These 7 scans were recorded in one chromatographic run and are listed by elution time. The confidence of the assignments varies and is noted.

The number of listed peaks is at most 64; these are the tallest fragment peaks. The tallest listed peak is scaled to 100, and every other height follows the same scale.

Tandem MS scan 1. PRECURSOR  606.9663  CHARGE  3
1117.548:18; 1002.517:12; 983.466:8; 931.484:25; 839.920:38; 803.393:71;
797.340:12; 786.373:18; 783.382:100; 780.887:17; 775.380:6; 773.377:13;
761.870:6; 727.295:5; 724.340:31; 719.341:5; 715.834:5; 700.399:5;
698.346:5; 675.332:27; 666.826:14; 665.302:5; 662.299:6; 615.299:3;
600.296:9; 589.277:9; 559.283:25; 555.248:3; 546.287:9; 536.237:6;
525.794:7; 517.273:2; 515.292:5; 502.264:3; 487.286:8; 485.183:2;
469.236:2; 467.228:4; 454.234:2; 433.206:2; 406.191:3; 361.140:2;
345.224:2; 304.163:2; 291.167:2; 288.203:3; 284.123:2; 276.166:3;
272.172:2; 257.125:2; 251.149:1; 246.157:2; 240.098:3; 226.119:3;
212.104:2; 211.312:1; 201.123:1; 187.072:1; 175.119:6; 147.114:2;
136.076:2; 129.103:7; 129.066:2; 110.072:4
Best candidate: QQIDSQDAKQEEELR picked at isotope +2
ID confidence: 99%
Alternatives: none
Explained peaks:
1117.548:18 "y9"; 1002.517:12 "y8"; 983.466:8 "?"; 931.484:25 "y7"; 839.920:38 "?"; 803.393:71 "y6";
797.340:12 "b7-H2O"; 786.373:18 "y6-NH3"; 783.382:100 "?"; 780.887:17 "y13++"; 775.380:6 "?"; 773.377:13 "?";
761.870:6 "?"; 727.295:5 "?"; 724.340:31 "y12++"; 719.341:5 "?"; 715.834:5 "y12-NH3++"; 700.399:5 "?";
698.346:5 "?"; 675.332:27 "y5"; 666.826:14 "y11++"; 665.302:5 "?"; 662.299:6 "?"; 615.299:3 "?";
600.296:9 "precursor-H2O+++"; 589.277:9 "?"; 559.283:25 "y9++"; 555.248:3 "b5-NH3"; 546.287:9 "y4"; 536.237:6 "?";
525.794:7 "?"; 517.273:2 "?"; 515.292:5 "?"; 502.264:3 "?"; 487.286:8 "?"; 485.183:2 "?";
469.236:2 "?"; 467.228:4 "b4-H2O"; 454.234:2 "?"; 433.206:2 "?"; 406.191:3 "?"; 361.140:2 "?";
345.224:2 "?"; 304.163:2 "?"; 291.167:2 "?"; 288.203:3 "y2"; 284.123:2 "?"; 276.166:3 "?";
272.172:2 "?"; 257.125:2 "b2"; 251.149:1 "?"; 246.157:2 "?"; 240.098:3 "b2-NH3"; 226.119:3 "?";
212.104:2 "?"; 211.312:1 "?"; 201.123:1 "?"; 187.072:1 "internal DA"; 175.119:6 "y1"; 147.114:2 "?";
136.076:2 "?"; 129.103:7 "?"; 129.066:2 "?"; 110.072:4 "?"

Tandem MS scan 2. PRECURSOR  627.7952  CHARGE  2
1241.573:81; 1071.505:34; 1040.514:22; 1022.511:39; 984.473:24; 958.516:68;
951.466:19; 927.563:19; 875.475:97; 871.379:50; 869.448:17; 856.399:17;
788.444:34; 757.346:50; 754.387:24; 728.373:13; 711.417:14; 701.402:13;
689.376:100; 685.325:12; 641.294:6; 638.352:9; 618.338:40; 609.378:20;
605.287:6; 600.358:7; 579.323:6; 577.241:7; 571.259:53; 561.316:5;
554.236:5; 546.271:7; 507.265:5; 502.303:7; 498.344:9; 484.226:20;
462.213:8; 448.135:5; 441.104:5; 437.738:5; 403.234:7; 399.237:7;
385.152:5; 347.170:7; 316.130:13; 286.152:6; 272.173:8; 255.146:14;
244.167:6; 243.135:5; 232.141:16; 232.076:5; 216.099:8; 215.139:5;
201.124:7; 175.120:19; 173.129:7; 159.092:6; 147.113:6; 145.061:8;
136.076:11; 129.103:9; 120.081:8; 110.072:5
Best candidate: AC[+57.0215]M[+15.9949]SVAGSLWR picked at isotope +1
ID confidence: 99%
Alternatives: none
Explained peaks:
1241.573:81 "?"; 1071.505:34 "?"; 1040.514:22 "?"; 1022.511:39 "y9"; 984.473:24 "?"; 958.516:68 "y9-CH4SO";
951.466:19 "?"; 927.563:19 "?"; 875.475:97 "y8"; 871.379:50 "?"; 869.448:17 "?"; 856.399:17 "?";
788.444:34 "y7"; 757.346:50 "?"; 754.387:24 "?"; 728.373:13 "?"; 711.417:14 "?"; 701.402:13 "?";
689.376:100 "y6"; 685.325:12 "?"; 641.294:6 "?"; 638.352:9 "?"; 618.338:40 "y5"; 609.378:20 "?";
605.287:6 "?"; 600.358:7 "?"; 579.323:6 "?"; 577.241:7 "?"; 571.259:53 "?"; 561.316:5 "y4";
554.236:5 "?"; 546.271:7 "?"; 507.265:5 "?"; 502.303:7 "?"; 498.344:9 "?"; 484.226:20 "?";
462.213:8 "?"; 448.135:5 "b4-H2O"; 441.104:5 "?"; 437.738:5 "?"; 403.234:7 "?"; 399.237:7 "?";
385.152:5 "?"; 347.170:7 "?"; 316.130:13 "?"; 286.152:6 "?"; 272.173:8 "?"; 255.146:14 "?";
244.167:6 "?"; 243.135:5 "?"; 232.141:16 "?"; 232.076:5 "b2"; 216.099:8 "internal AGS"; 215.139:5 "?";
201.124:7 "?"; 175.120:19 "y1"; 173.129:7 "?"; 159.092:6 "imm(W)"; 147.113:6 "?"; 145.061:8 "?";
136.076:11 "?"; 129.103:9 "?"; 120.081:8 "?"; 110.072:5 "?"

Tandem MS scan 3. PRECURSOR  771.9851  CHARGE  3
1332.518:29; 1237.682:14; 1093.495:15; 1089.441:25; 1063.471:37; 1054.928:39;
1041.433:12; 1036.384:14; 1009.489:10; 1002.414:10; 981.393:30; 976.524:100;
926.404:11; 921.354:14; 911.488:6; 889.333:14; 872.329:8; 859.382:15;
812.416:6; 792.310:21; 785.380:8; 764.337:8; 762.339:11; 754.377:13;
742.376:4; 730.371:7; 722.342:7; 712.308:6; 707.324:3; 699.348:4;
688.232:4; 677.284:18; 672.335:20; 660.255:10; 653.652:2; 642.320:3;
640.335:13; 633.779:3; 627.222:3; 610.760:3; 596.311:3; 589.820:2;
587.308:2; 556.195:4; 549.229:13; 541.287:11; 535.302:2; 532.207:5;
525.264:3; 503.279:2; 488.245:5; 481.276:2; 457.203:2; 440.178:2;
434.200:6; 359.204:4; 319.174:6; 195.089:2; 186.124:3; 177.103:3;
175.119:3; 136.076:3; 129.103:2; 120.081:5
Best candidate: GFFYNRYDVDDEDQDDSGR picked at isotope +1
ID confidence: 99%
Alternatives: none
Explained peaks:
1332.518:29 "?"; 1237.682:14 "?"; 1093.495:15 "?"; 1089.441:25 "?"; 1063.471:37 "b8"; 1054.928:39 "y17++";
1041.433:12 "?"; 1036.384:14 "y9"; 1009.489:10 "?"; 1002.414:10 "?"; 981.393:30 "y16++"; 976.524:100 "?";
926.404:11 "?"; 921.354:14 "y8"; 911.488:6 "?"; 889.333:14 "?"; 872.329:8 "?"; 859.382:15 "?";
812.416:6 "?"; 792.310:21 "y7"; 785.380:8 "b6"; 764.337:8 "?"; 762.339:11 "?"; 754.377:13 "?";
742.376:4 "?"; 730.371:7 "?"; 722.342:7 "?"; 712.308:6 "?"; 707.324:3 "?"; 699.348:4 "?";
688.232:4 "?"; 677.284:18 "y6"; 672.335:20 "?"; 660.255:10 "y6-NH3"; 653.652:2 "?"; 642.320:3 "?";
640.335:13 "?"; 633.779:3 "?"; 627.222:3 "?"; 610.760:3 "?"; 596.311:3 "?"; 589.820:2 "?";
587.308:2 "?"; 556.195:4 "?"; 549.229:13 "y5"; 541.287:11 "?"; 535.302:2 "?"; 532.207:5 "y5-NH3";
525.264:3 "?"; 503.279:2 "?"; 488.245:5 "?"; 481.276:2 "?"; 457.203:2 "?"; 440.178:2 "?";
434.200:6 "y4"; 359.204:4 "?"; 319.174:6 "y3"; 195.089:2 "?"; 186.124:3 "?"; 177.103:3 "a2";
175.119:3 "y1"; 136.076:3 "imm(Y)"; 129.103:2 "?"; 120.081:5 "imm(F)"

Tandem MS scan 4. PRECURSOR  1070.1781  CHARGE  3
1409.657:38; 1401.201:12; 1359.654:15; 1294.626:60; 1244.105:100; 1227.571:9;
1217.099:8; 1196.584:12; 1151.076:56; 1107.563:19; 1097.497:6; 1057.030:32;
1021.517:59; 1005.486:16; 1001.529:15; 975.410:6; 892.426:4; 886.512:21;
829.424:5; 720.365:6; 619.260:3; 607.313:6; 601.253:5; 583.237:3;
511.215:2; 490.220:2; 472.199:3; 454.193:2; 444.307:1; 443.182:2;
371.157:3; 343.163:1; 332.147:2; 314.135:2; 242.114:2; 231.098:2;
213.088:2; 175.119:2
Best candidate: SATETETGESTAPFASQANLPDDEALELRR picked at isotope +2
ID confidence: 90%
Alternatives: none
Explained peaks:
1409.657:38 "y26++"; 1401.201:12 "?"; 1359.654:15 "?"; 1294.626:60 "y24++"; 1244.105:100 "y23++"; 1227.571:9 "?";
1217.099:8 "?"; 1196.584:12 "y10-NH3"; 1151.076:56 "y21++"; 1107.563:19 "y20++"; 1097.497:6 "?"; 1057.030:32 "y19++";
1021.517:59 "y18++"; 1005.486:16 "?"; 1001.529:15 "y8"; 975.410:6 "?"; 892.426:4 "?"; 886.512:21 "y7";
829.424:5 "?"; 720.365:6 "?"; 619.260:3 "b6"; 607.313:6 "y10++"; 601.253:5 "b6-H2O"; 583.237:3 "?";
511.215:2 "?"; 490.220:2 "b5"; 472.199:3 "b5-H2O"; 454.193:2 "?"; 444.307:1 "y3"; 443.182:2 "?";
371.157:3 "b4-H2O"; 343.163:1 "?"; 332.147:2 "internal TET"; 314.135:2 "internal TET-H2O"; 242.114:2 "b3-H2O"; 231.098:2 "internal TE";
213.088:2 "internal PD"; 175.119:2 "y1"

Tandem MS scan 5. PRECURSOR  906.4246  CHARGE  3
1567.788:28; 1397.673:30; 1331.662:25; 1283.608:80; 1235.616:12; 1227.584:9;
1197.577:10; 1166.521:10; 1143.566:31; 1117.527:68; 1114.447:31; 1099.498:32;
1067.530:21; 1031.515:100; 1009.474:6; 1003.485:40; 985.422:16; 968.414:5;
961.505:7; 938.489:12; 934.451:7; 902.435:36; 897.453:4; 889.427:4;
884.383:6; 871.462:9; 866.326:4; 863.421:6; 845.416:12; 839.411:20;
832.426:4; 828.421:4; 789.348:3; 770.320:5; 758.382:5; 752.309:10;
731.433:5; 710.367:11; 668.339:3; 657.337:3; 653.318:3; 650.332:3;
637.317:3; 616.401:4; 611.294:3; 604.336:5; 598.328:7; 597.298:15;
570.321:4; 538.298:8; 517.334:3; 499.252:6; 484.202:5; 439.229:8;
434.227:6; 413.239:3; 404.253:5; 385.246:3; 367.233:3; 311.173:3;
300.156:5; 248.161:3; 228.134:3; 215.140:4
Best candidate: EHEC[+57.0215]TLNTELSATLNTGSTSFTFR picked at isotope +1
ID confidence: 90%
Alternatives: none
Explained peaks:
1567.788:28 "?"; 1397.673:30 "?"; 1331.662:25 "y12"; 1283.608:80 "?"; 1235.616:12 "?"; 1227.584:9 "?";
1197.577:10 "?"; 1166.521:10 "?"; 1143.566:31 "?"; 1117.527:68 "y10"; 1114.447:31 "b9"; 1099.498:32 "?";
1067.530:21 "?"; 1031.515:100 "?"; 1009.474:6 "?"; 1003.485:40 "y9"; 985.422:16 "?"; 968.414:5 "?";
961.505:7 "?"; 938.489:12 "?"; 934.451:7 "?"; 902.435:36 "y8"; 897.453:4 "?"; 889.427:4 "?";
884.383:6 "?"; 871.462:9 "?"; 866.326:4 "?"; 863.421:6 "?"; 845.416:12 "y7"; 839.411:20 "?";
832.426:4 "?"; 828.421:4 "?"; 789.348:3 "?"; 770.320:5 "b6"; 758.382:5 "y6"; 752.309:10 "b6-H2O";
731.433:5 "?"; 710.367:11 "?"; 668.339:3 "?"; 657.337:3 "y5"; 653.318:3 "?"; 650.332:3 "?";
637.317:3 "?"; 616.401:4 "?"; 611.294:3 "?"; 604.336:5 "?"; 598.328:7 "?"; 597.298:15 "?";
570.321:4 "?"; 538.298:8 "?"; 517.334:3 "?"; 499.252:6 "?"; 484.202:5 "b8-H2O++"; 439.229:8 "?";
434.227:6 "?"; 413.239:3 "?"; 404.253:5 "?"; 385.246:3 "?"; 367.233:3 "?"; 311.173:3 "?";
300.156:5 "?"; 248.161:3 "?"; 228.134:3 "?"; 215.140:4 "?"

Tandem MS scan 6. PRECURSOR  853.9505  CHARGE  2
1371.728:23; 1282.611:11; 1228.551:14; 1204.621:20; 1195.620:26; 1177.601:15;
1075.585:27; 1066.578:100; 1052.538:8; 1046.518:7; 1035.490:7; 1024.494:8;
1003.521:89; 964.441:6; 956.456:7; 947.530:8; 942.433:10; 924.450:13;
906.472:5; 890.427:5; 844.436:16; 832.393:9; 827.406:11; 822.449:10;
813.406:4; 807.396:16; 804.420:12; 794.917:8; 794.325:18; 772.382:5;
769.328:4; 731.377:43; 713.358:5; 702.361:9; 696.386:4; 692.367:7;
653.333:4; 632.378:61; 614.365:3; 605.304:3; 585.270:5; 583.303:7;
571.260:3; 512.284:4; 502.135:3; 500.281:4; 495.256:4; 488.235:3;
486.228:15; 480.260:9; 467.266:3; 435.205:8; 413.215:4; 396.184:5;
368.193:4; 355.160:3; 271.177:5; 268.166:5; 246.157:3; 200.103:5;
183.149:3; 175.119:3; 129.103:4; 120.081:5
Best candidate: AAGVNVEPFW[+3.9949]PGLFAK
ID confidence: 40%
Alternatives: something unlisted (prob. 60%)
Explained peaks:
1371.728:23 "?"; 1282.611:11 "?"; 1228.551:14 "?"; 1204.621:20 "?"; 1195.620:26 "y10"; 1177.601:15 "y10-H2O";
1075.585:27 "?"; 1066.578:100 "y9"; 1052.538:8 "?"; 1046.518:7 "?"; 1035.490:7 "?"; 1024.494:8 "?";
1003.521:89 "?"; 964.441:6 "?"; 956.456:7 "?"; 947.530:8 "?"; 942.433:10 "?"; 924.450:13 "?";
906.472:5 "?"; 890.427:5 "?"; 844.436:16 "?"; 832.393:9 "?"; 827.406:11 "?"; 822.449:10 "y7";
813.406:4 "?"; 807.396:16 "?"; 804.420:12 "?"; 794.917:8 "?"; 794.325:18 "?"; 772.382:5 "?";
769.328:4 "?"; 731.377:43 "?"; 713.358:5 "?"; 702.361:9 "internal PFW[+3.9949]PGL"; 696.386:4 "?"; 692.367:7 "?";
653.333:4 "?"; 632.378:61 "y6"; 614.365:3 "?"; 605.304:3 "?"; 585.270:5 "?"; 583.303:7 "?";
571.260:3 "?"; 512.284:4 "b6"; 502.135:3 "?"; 500.281:4 "?"; 495.256:4 "b6-NH3"; 488.235:3 "?";
486.228:15 "?"; 480.260:9 "?"; 467.266:3 "?"; 435.205:8 "internal PFW[+3.9949]"; 413.215:4 "b5"; 396.184:5 "b5-NH3";
368.193:4 "?"; 355.160:3 "?"; 271.177:5 "?"; 268.166:5 "internal PGL"; 246.157:3 "?"; 200.103:5 "b3";
183.149:3 "?"; 175.119:3 "?"; 129.103:4 "y1-H2O"; 120.081:5 "imm(F)"

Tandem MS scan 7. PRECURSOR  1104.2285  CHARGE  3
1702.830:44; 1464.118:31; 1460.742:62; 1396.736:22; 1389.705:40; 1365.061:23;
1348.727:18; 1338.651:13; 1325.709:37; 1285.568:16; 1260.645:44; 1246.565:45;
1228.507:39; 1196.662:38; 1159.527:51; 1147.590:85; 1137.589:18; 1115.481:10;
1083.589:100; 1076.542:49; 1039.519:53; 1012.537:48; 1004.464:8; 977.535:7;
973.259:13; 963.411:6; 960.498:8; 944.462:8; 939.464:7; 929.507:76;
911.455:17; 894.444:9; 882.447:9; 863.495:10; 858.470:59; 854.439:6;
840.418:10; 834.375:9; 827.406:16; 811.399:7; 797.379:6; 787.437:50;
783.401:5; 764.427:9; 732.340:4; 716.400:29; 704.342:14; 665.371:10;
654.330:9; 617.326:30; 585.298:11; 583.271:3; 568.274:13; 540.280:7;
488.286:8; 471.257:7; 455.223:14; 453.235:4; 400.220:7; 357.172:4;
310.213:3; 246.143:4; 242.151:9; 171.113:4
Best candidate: ASQLANPTGAQPLVVC[+57.0215]GGGAAELAM[+15.9949]AAAVEELAR picked at isotope +1
ID confidence: 99%
Alternatives: none
Explained peaks:
1702.830:44 "y18"; 1464.118:31 "?"; 1460.742:62 "y14"; 1396.736:22 "?"; 1389.705:40 "y13"; 1365.061:23 "?";
1348.727:18 "b14"; 1338.651:13 "?"; 1325.709:37 "y13-CH4SO"; 1285.568:16 "?"; 1260.645:44 "?"; 1246.565:45 "?";
1228.507:39 "?"; 1196.662:38 "y12-CH4SO"; 1159.527:51 "?"; 1147.590:85 "y11"; 1137.589:18 "?"; 1115.481:10 "?";
1083.589:100 "y11-CH4SO"; 1076.542:49 "y10"; 1039.519:53 "b11"; 1012.537:48 "?"; 1004.464:8 "?"; 977.535:7 "?";
973.259:13 "?"; 963.411:6 "?"; 960.498:8 "?"; 944.462:8 "?"; 939.464:7 "?"; 929.507:76 "y9";
911.455:17 "b10"; 894.444:9 "b10-NH3"; 882.447:9 "?"; 863.495:10 "?"; 858.470:59 "y8"; 854.439:6 "?";
840.418:10 "b9"; 834.375:9 "?"; 827.406:16 "?"; 811.399:7 "?"; 797.379:6 "?"; 787.437:50 "y7";
783.401:5 "b8"; 764.427:9 "?"; 732.340:4 "?"; 716.400:29 "y6"; 704.342:14 "?"; 665.371:10 "?";
654.330:9 "?"; 617.326:30 "y5"; 585.298:11 "b6"; 583.271:3 "?"; 568.274:13 "b6-NH3"; 540.280:7 "?";
488.286:8 "y4"; 471.257:7 "b5"; 455.223:14 "internal PTGAQ"; 453.235:4 "?"; 400.220:7 "b4"; 357.172:4 "?";
310.213:3 "internal PLV"; 246.143:4 "?"; 242.151:9 "internal QL"; 171.113:4 "internal AV"

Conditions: Species listed for the study: Homo sapiens and Toxoplasma gondii RH. The sample: strain: RH AP2XII-1 mAID / AP2XI-2 mAID; material: infected human foreskin fibroblast cells; genotype: AP2XII-1 and AP2XI-2 conditional double knockdown (auxin-inducible degron); treatment: indole-3-acetic acid (AP2 depletion); time: 48 h; medium: DMEM with 10% fetal bovine serum. Peptides were generated by digestion with trypsin. The measurements were made on Q Exactive HF.